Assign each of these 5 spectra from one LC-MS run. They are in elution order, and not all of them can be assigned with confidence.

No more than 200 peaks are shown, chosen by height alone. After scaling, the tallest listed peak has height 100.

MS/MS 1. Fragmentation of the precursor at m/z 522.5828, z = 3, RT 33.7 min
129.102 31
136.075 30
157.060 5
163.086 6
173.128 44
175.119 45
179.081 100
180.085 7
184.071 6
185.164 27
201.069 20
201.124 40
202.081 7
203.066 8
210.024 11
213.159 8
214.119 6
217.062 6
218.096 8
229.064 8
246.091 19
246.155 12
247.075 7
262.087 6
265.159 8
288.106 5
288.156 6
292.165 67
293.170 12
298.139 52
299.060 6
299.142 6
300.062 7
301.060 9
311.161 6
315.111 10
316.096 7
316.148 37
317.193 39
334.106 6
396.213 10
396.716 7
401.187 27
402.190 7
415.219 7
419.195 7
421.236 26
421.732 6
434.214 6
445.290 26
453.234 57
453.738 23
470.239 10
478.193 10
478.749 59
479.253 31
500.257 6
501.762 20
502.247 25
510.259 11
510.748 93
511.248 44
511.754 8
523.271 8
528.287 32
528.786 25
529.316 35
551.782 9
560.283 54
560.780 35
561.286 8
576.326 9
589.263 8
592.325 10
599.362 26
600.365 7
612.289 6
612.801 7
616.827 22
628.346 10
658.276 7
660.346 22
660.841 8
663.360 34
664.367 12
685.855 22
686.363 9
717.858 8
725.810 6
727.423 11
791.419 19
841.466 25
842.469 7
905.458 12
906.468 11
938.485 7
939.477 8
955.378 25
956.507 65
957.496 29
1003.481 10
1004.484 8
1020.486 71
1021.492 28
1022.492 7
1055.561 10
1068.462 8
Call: MN(deam)SLVN(deam)NQAM(ox)KAAR (95%)
Mods: deamidation on N2, deamidation on N6 and oxidation on M10
Theoretical neutral mass: 1564.7338 Da
Precursor error: -4.6 ppm
Backbone bonds with an ion: 13 of 13
Observed mass: 1564.727 Da
Annotation:
y1	175.119
b2-H2O	229.064
y2	246.155
b2	247.075
y5-NH3^2	288.156
internal N(deam)SL-H2O	298.139
internal N(deam)SL-H2O M+1	299.142
b3-H2O	316.096
internal N(deam)SL	316.148
y3	317.193
b3	334.106
y7^2	396.213
y7^2 M+1	396.716
internal N(deam)SLV	415.219
y8-CH4SO^2	421.236
y4	445.290
y8^2	453.234
y8^2 M+1	453.738
y9-CH4SO^2	478.749
y9-CH4SO^2 M+1	479.253
y9^2	510.748
y9^2 M+1	511.248
y9^2 M+2	511.754
y10-CH4SO^2	528.287
y10-CH4SO^2 M+1	528.786
y10^2	560.283
y10^2 M+1	560.780
y10^2 M+2	561.286
y5	592.325
y6-CH4SO	599.362
y6-CH4SO M+1	600.365
y11^2	616.827
y12^2	660.346
y6	663.360
y6 M+1	664.367
y13-CH4SO^2	685.855
y13^2	717.858
y7-CH4SO	727.423
y7	791.419
y8-CH4SO	841.466
y8-CH4SO M+1	842.469
y8	905.458
y8 M+1	906.468
y9	1020.486
y9 M+1	1021.492
y9 M+2	1022.492
y10-CH4SO	1055.561

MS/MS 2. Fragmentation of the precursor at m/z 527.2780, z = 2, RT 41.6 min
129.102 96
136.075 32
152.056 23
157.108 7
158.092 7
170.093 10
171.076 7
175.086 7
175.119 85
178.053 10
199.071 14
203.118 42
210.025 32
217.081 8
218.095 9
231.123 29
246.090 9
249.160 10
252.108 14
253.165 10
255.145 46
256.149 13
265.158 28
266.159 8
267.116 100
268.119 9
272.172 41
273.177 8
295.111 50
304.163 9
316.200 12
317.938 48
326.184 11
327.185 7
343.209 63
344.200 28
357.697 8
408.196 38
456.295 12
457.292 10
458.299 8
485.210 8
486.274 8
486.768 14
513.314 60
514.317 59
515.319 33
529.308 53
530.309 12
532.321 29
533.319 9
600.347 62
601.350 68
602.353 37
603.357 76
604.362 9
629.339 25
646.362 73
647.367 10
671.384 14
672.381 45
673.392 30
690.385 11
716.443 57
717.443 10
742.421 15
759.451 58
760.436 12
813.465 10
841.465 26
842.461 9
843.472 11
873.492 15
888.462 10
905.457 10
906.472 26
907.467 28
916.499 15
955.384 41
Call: M(ox)FINSVK(carb)R (80%)
Observed mass: 1052.541 Da
Annotation:
y1-H2O	157.108
y1-NH3	158.092
y1	175.119
a2	267.116
a2 M+1	268.119
b2	295.111
b3-CH4SO	344.200
b3	408.196
y4	532.321
y5-NH3	629.339
y5	646.362
y5 M+1	647.367
y6-NH3	742.421
y6	759.451

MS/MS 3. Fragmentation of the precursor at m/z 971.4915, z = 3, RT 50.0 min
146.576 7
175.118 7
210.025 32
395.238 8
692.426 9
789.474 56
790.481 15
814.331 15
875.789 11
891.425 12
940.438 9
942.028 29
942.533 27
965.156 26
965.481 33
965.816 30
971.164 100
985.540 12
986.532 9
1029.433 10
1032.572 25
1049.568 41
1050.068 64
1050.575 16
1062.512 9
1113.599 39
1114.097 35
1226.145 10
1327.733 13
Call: SAESSSHQGASPPRSSQVVGWPPIGLHR selected as M+1 (90%)
Mods: none
Theoretical neutral mass: 2910.4485 Da
Backbone bonds with an ion: 8 of 27
Observed mass: 2911.453 Da (M+1 peak)
Annotation:
y1	175.118
y7^2	395.238
y6	692.426
y7	789.474
y7 M+1	790.481
b8	814.331
b19^2	940.438
y17^2	942.028
y17^2 M+1	942.533
p-H2O^3	965.156
y18^2	985.540
b11	1029.433
y9	1032.572
y20^2	1049.568
y20^2 M+1	1050.068
y20^2 M+2	1050.575
y21^2	1113.599
y21^2 M+1	1114.097

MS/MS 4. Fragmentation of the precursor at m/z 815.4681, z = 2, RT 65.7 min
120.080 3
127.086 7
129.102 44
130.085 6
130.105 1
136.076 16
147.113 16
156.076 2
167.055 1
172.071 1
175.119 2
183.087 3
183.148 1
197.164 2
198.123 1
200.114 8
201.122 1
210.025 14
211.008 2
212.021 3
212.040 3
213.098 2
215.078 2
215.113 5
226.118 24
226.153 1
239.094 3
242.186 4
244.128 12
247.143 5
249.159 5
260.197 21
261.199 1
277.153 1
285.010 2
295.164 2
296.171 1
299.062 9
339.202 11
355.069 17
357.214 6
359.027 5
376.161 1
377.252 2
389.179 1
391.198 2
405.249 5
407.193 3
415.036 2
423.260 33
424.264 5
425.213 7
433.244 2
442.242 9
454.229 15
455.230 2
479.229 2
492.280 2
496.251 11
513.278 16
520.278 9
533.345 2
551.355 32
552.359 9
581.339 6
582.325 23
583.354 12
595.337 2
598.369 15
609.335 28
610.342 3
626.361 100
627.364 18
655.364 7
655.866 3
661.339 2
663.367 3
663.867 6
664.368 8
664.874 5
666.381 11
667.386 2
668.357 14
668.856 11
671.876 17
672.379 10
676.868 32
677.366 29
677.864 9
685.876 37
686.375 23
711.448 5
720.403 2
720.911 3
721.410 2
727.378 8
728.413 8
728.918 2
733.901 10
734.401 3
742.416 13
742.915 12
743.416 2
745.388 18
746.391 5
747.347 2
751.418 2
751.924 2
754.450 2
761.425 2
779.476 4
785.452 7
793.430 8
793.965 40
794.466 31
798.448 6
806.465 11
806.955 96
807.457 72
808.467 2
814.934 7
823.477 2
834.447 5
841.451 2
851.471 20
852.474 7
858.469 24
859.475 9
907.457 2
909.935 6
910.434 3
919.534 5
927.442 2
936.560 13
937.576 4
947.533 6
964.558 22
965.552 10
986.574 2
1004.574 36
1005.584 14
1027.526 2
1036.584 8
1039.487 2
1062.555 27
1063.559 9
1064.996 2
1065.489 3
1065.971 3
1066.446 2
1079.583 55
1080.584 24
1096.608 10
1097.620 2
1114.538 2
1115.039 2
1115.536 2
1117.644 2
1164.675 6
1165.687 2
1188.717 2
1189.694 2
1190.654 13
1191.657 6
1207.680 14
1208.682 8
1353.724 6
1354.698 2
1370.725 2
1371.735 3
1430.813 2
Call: (carb)-RIEAIPQIDKYLK (85%)
Mods: carbamylation on the N-terminus
Theoretical neutral mass: 1628.9250 Da
Precursor error: -2.1 ppm
Backbone bonds with an ion: 10 of 12
Observed mass: 1628.922 Da
Annotation:
y1-H2O	129.102
y1-NH3	130.085
y1-H2O M+1	130.105
immonium Y	136.076
y1	147.113
internal PQ-CO	198.123
b1	200.114
internal PQ	226.118
y2-H2O	242.186
internal DK	244.128
internal YL-CO	249.159
y2	260.197
y2 M+1	261.199
internal YL	277.153
internal IPQ	339.202
internal IDK	357.214
y3-H2O	405.249
internal DKY	407.193
y3	423.260
y3 M+1	424.264
b3-NH3	425.213
b3	442.242
internal PQID	454.229
internal PQID M+1	455.230
b4-NH3	496.251
b4	513.278
internal IDKY	520.278
y4-H2O	533.345
y4	551.355
y4 M+1	552.359
internal PQIDK	582.325
b10-H2O^2	595.337
a5	598.369
b5-NH3	609.335
b5-NH3 M+1	610.342
b5	626.361
b5 M+1	627.364
y5	666.381
y5 M+1	667.386
b11-H2O^2	676.868
b11-H2O^2 M+1	677.366
b11-H2O^2 M+2	677.864
b11^2	685.876
b11^2 M+1	686.375
b12-NH3^2	733.901
b12-NH3^2 M+1	734.401
b12^2	742.416
b12^2 M+1	742.915
b12^2 M+2	743.416
internal PQIDKY	745.388
internal PQIDKY M+1	746.391
p-H2O^2	806.465
p-NH3^2	806.955
p-NH3^2 M+1	807.457
a7	823.477
b7-NH3	834.447
b7	851.471
b7 M+1	852.474
a8	936.560
b8-NH3	947.533
b8	964.558
y8-H2O	986.574
y8	1004.574
y8 M+1	1005.584
b9-NH3	1062.555
b9-NH3 M+1	1063.559
b9	1079.583
b9 M+1	1080.584
b10-NH3	1190.654
b10-NH3 M+1	1191.657
b10	1207.680
b10 M+1	1208.682
b11-NH3	1353.724
y12	1430.813

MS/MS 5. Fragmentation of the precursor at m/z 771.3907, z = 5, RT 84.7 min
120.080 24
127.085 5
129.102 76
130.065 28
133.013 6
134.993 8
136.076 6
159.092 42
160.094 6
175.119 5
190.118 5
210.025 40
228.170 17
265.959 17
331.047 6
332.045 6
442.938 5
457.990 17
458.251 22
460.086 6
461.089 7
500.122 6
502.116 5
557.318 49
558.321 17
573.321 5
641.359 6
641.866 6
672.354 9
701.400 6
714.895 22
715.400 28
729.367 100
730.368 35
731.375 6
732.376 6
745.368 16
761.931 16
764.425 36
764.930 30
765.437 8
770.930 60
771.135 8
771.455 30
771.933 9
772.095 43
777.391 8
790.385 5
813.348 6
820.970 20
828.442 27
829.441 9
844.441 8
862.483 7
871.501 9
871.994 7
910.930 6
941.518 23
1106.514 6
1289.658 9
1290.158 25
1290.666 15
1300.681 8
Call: VKPLRLLDGSSDFVLTYEDKEGDWM(ox)LVGDVPWR selected as M+1 (90%)
Mods: oxidation on M25
Theoretical neutral mass: 3850.9240 Da
Backbone bonds with an ion: 14 of 32
Observed mass: 3851.917 Da (M+1 peak)
Annotation:
immonium F	120.080
immonium Y	136.076
immonium W	159.092
immonium W M+1	160.094
y1	175.119
b2	228.170
y3	458.251
y4	557.318
y4 M+1	558.321
b12^2	641.359
b12^2 M+1	641.866
y5	672.354
b13^2	714.895
b13^2 M+1	715.400
y6	729.367
y6 M+1	730.368
y6 M+2	731.375
b14^2	764.425
b14^2 M+1	764.930
b14^2 M+2	765.437
b15^2	820.970
y7	828.442
y7 M+1	829.441
b16-H2O^2	862.483
b16^2	871.501
y8	941.518
y18^2	1106.514
b23^2	1289.658
b23^2 M+1	1290.158
b23^2 M+2	1290.666

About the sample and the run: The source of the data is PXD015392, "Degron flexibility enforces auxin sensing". Source organism: Arabidopsis thaliana. In vitro ubiquitylation reactions stopped with urea, reduced and alkylated (or not), trypsin digested, desalted; C18 nano-LC 120 min gradient on Q Exactive Plus, Top10 DDA HCD; GG/LRGG remnant search. The sample was digested using trypsin. Which instrument? Q Exactive Plus.